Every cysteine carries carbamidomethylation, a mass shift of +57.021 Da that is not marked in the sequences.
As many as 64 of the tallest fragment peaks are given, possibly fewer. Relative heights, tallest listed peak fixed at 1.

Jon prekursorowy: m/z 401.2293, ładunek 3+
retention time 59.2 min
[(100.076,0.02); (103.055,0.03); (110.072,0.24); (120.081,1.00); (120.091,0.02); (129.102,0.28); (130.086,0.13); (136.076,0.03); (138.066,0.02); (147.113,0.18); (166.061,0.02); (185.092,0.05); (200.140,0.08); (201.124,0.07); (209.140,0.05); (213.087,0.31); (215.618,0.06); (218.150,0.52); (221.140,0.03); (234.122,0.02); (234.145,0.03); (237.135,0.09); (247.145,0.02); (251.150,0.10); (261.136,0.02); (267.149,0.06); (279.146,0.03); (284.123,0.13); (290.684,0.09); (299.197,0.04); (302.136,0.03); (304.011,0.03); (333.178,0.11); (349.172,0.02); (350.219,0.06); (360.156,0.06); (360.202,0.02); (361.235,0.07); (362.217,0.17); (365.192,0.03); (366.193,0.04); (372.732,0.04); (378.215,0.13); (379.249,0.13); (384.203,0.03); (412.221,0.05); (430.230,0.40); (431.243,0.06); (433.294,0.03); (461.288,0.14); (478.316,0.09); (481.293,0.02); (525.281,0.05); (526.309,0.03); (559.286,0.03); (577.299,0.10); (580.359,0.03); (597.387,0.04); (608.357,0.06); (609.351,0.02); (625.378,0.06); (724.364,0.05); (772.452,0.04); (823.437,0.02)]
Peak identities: 147.11 = y1 +K, 218.15 = y2 +A, 333.18 = y3 +D, 430.23 = y4 +P, 215.62 = y4^2, 577.30 = y5 +F, 724.36 = y6 +F, 823.44 = y7 +V, 412.22 = y7^2, 379.25 = b3 +KLH, 478.32 = b4 +V, 625.38 = b5 +F, 772.45 = b6 +F, 129.10 = y1-18, 130.09 = y1-17, 200.14 = y2-18, 201.12 = y2-17, 559.29 = y5-18, 361.24 = b3-18, 362.22 = b3-17, 461.29 = b4-17, 608.36 = b5-17, 378.22 = b6-17^2, 597.39 = a5, 185.09 = internal PD-28, 209.14 = internal HV-28, 213.09 = internal PD, 237.14 = internal HV, 247.15 = internal VF, 251.15 = internal LH, 284.12 = internal PDA, 350.22 = internal LHV, 360.16 = internal FPD, 384.20 = internal HVF, 110.07 = H immonium, 120.08 = F immonium
Leading candidate: KLHVFFPDAK
Confidence in the match: 0.99
PTMs: none
Formula: C59H88N14O13
Theoretical neutral mass: 1200.6655 Da
Precursor error: +0.4 ppm
Share of listed intensity explained: 85%
Cleavages seen: 7 of 9
Protein: Probable malate:quinone oxidoreductase (mqo, A0AAI8QH39)
Taxon: Helicobacter cinaedi
Precursor neutral mass: 1200.666 Da
Residues the ladder does not order: K1-H3

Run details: Source organism: Helicobacter cinaedi CCUG 18818 = ATCC BAA-847. Experimental condition: strain: ATCC BAA-847. The proteins had been digested by trypsin. The spectra were recorded on Q Exactive HF.